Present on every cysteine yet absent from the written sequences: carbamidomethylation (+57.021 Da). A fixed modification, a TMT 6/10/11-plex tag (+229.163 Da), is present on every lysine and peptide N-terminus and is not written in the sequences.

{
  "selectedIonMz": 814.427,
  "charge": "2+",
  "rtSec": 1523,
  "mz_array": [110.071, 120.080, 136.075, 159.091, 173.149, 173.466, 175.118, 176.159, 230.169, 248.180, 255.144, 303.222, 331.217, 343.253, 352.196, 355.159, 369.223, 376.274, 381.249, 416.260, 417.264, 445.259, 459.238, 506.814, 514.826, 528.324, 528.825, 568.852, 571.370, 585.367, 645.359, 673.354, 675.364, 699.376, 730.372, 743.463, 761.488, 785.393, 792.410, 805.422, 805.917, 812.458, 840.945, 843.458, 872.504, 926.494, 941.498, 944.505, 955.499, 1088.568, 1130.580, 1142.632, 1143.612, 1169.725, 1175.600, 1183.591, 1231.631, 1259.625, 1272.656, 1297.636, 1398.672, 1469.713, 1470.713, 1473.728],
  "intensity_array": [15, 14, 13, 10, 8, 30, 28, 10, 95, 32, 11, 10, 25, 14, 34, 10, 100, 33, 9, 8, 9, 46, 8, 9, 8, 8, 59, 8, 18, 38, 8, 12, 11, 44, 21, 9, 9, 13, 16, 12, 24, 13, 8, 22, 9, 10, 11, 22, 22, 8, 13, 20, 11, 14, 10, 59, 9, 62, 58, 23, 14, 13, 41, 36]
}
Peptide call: TNPMGITWEPPR (0.99)
Organism: Chaetomium thermophilum
Peak labels:
y1	175.118
y3	369.223
y6	785.393
y8	955.499
y10	1183.591
y11	1297.636
b1	331.217
b2	445.259
b4	673.354
b5	730.372
b6	843.458
b7	944.505
b8	1130.580
b9	1259.625
y2-NH3	255.144
y3-NH3	352.196
b7-H2O	926.494
a1	303.222
a2	417.264
a4	645.359
a9	1231.631
precursor-H2O²⁺	805.422
precursor-NH3²⁺	805.917
W immonium	159.091
whole tag	230.169

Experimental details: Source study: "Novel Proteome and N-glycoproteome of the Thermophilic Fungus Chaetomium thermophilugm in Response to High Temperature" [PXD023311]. The sample comes from Thermochaetoides thermophila. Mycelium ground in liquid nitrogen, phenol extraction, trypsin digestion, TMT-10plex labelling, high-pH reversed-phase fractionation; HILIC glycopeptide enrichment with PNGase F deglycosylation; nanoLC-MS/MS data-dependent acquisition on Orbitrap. Cleavage enzyme: trypsin. MS/MS on Q Exactive Plus, fragmentation by HCD.